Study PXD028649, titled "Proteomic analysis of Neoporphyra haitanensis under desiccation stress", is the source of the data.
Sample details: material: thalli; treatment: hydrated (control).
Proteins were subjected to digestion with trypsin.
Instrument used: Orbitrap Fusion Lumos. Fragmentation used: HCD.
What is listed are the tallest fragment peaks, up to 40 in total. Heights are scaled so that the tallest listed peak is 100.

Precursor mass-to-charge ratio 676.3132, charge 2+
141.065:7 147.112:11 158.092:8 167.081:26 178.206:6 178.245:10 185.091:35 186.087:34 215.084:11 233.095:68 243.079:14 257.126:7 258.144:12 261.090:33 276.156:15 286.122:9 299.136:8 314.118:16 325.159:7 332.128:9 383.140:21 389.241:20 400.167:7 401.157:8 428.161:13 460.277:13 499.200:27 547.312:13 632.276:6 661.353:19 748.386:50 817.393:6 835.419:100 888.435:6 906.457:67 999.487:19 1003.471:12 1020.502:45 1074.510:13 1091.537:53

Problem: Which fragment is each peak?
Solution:
y_1	147.11
y_2	276.16
y_3	389.24
y_4	460.28
y_5	547.31
y_6	661.35
y_7	748.39
y_8	835.42
y_9	906.46
y_10	1020.50
y_11	1091.54
b_2	261.09
b_3	332.13
y_2-18	258.14
y_10-17	1003.47
y_11-17	1074.51
b_2-18	243.08
b_3-18	314.12
b_4-18	428.16
b_5-18	499.20
a_2	233.10
internal-AN-28	158.09
internal-AN	186.09
internal-ANA	257.13

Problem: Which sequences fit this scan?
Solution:
* EMANASSNSALEK, probability 99%

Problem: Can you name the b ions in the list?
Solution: b2 and b3.

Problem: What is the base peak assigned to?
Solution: m/z 835.419 is due to y_8, that is, the last 8 residues (SSNSALEK), charge 1+.

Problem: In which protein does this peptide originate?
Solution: Uncharacterized protein (I4F81_008167, A0ACC3C7A1, Pyropia yezoensis), residues 224 to 236.

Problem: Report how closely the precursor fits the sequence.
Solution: The calculated m/z equals 676.3115; accordingly, the error equals +2.4 ppm.